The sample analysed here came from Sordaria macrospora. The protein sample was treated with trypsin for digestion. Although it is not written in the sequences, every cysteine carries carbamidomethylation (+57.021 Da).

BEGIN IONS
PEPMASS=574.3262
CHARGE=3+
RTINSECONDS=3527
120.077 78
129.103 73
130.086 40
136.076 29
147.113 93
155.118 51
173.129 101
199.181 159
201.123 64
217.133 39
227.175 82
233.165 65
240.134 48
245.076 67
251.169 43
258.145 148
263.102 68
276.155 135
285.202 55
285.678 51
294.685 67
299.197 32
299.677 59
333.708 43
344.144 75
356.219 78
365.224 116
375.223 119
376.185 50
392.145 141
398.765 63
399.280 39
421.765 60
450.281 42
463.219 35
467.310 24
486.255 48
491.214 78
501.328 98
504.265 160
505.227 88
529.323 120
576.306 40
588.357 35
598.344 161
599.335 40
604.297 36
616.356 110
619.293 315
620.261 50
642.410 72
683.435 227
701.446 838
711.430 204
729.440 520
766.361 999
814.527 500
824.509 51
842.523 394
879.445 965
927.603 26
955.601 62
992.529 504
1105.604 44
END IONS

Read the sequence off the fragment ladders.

The precursor ion at m/z 574.3262 carries charge 3+, so its neutral mass is 1719.957 Da.

We read the y series from the C-terminus, starting from water plus a proton (19.018):
y1 147.113: +128.095 = K
y2 276.155: +129.042 = E
y3 375.223: +99.068 = V
y4 504.265: +129.042 = E
y5 619.293: +115.028 = D
y6 766.361: +147.068 = F
y7 879.445: +113.084 = L/I
y8 992.529: +113.084 = L/I
y9 1105.604: +113.075 = L/I
From the last y ion up to MH+: 615.36 = a gap that this step does not resolve

b ladder (N-terminus first), start = proton (1.007):
b2 285.202: +284.195 = possibly K + R (order not shown)
b4 529.323: +244.121 = possibly F + P, or L/I + M (order not shown)
b5 616.356: +87.033 = S
b6 729.440: +113.084 = L/I
b7 842.523: +113.083 = L/I
b8 955.601: +113.078 = L/I

These singly charged ions give only part of the sequence: [284.195][244.121]SLLLFDEVEK. L stands for leucine or isoleucine, which have the same mass.

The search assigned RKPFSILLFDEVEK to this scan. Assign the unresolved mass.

- RK: calculated 284.196, observed 284.195
- PF: calculated 244.121, observed 244.121
Peptide mass: 1719.956 Da (calculated).

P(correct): 0.99
Peaks accounted for: y1 +K at 147.11 | y2 +E at 276.16 | y3 +V at 375.22 | y4 +E at 504.27 | y5 +D at 619.29 | y6 +F at 766.36 | y7 +L at 879.45 | y8 +L at 992.53 | y9 +I at 1105.60 | b2 +RK at 285.20 | b4 +PF at 529.32 | b5 +S at 616.36 | b6 +I at 729.44 | b6 2+ at 365.22 | b7 +L at 842.52 | b7 2+ at 421.77 | b8 +L at 955.60 | y1-H2O at 129.10 | y1-NH3 at 130.09 | y2-H2O at 258.15 | y4-H2O at 486.26 | b5-H2O at 598.34 | b5-NH3 at 599.34 | b5-H2O 2+ at 299.68 | b6-H2O at 711.43 | b6-H2O 2+ at 356.22 | b7-H2O at 824.51 | a4 at 501.33 | a5 at 588.36 | a6 at 701.45 | a7 at 814.53 | internal SI-CO at 173.13 | internal IL-CO at 199.18 | internal SI at 201.12 | internal IL at 227.18 | internal DE at 245.08 | internal FD at 263.10 | internal DEV at 344.14 | internal LFD at 376.19 | internal FDE at 392.15 | internal FDEV at 491.21 | internal LFDE at 505.23